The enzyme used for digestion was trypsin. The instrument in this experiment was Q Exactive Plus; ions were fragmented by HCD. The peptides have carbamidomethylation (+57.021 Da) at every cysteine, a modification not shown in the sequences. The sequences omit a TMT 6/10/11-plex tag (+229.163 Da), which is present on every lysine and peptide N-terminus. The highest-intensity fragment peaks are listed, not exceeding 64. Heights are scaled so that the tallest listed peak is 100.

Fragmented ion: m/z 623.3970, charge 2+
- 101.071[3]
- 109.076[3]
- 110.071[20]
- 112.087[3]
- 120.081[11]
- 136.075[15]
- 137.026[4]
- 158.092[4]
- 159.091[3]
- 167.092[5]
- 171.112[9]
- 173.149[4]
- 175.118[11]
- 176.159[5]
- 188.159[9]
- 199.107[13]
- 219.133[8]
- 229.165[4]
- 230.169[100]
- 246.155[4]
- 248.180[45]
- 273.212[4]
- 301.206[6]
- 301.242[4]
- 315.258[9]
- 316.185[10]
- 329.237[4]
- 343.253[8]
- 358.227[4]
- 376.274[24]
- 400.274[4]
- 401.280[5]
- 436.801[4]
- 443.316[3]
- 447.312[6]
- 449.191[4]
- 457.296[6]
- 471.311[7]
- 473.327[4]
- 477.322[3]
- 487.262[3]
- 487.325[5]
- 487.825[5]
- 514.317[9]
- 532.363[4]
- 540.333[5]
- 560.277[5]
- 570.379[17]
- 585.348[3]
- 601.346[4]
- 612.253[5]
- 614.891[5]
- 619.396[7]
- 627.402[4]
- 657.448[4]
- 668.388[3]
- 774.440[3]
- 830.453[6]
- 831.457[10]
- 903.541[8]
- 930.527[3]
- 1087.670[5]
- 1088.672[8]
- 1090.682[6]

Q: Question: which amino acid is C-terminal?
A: K = lysine.

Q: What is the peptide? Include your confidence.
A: INGISGVK
Confidence: 99%

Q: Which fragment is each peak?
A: 376.274 -> y1+; 532.363 -> y3+; 619.396 -> y4+; 903.541 -> y7+; 343.253 -> b1+; 457.296 -> b2+; 514.317 -> b3+; 627.402 -> b4+; 358.227 -> y5-NH3++; 315.258 -> a1+; 614.891 -> prec-NH3++; 230.169 -> tag ion